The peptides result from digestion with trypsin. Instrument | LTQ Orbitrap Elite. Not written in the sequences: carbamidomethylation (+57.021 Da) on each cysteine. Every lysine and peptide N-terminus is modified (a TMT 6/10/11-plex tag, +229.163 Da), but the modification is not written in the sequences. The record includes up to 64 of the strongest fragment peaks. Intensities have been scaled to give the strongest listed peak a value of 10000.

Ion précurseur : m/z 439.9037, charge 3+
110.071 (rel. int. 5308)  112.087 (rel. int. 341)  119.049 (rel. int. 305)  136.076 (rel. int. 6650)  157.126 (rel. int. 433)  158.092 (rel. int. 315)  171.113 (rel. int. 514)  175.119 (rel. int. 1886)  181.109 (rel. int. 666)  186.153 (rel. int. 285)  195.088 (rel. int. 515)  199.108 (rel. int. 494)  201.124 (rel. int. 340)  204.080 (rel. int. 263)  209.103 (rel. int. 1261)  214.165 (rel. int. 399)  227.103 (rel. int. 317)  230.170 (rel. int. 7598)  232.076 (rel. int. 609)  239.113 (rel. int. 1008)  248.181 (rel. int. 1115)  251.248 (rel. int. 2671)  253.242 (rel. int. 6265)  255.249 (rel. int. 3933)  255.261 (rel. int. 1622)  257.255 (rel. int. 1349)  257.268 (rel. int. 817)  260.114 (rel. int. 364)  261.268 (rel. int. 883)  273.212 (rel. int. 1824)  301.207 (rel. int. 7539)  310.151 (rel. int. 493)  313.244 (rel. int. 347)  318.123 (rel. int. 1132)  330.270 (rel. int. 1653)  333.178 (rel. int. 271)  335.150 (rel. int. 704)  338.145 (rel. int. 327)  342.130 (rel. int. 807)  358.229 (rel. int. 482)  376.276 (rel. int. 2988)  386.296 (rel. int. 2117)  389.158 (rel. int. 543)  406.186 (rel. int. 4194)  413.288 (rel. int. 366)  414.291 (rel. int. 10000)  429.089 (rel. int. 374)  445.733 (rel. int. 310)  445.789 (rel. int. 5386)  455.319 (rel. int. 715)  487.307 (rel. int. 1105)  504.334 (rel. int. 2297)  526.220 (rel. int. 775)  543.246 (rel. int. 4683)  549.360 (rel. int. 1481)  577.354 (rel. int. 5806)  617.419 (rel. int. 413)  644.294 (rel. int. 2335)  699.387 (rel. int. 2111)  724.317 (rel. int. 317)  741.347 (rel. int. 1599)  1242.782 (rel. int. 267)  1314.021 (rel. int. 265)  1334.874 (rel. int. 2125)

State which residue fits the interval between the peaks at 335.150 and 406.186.
Observed 71.036, residue mass 71.037, matched to alanine (A).

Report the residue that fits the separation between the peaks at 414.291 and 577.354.
The residue matching the gap of 163.063 is tyrosine (Y), residue mass 163.063.

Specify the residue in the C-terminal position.
Residue: arginine (R).

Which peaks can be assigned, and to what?
175.119 [y1 +R], 335.150 [y2 +C], 406.186 [y3 +A], 543.246 [y4 +H], 644.294 [y5 +T], 741.347 [y6 +P], 301.207 [b1 +A], 414.291 [b2 +L], 577.354 [b3 +Y], 158.092 [y1-NH3], 318.123 [y2-NH3], 389.158 [y3-NH3], 526.220 [y4-NH3], 724.317 [y6-NH3], 273.212 [a1], 386.296 [a2], 549.360 [a3], 171.113 [PT-CO internal], 181.109 [HA-CO internal], 199.108 [PT internal], 204.080 [AC-CO internal], 209.103 [HA internal], 232.076 [AC internal], 239.113 [TH internal], 310.151 [THA internal], 110.071 [H immonium], 112.087 [R-NH3 immonium], 136.076 [Y immonium], 230.170 [intact tag]

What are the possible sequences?
ALYPTHACR
Confidence in the match: firm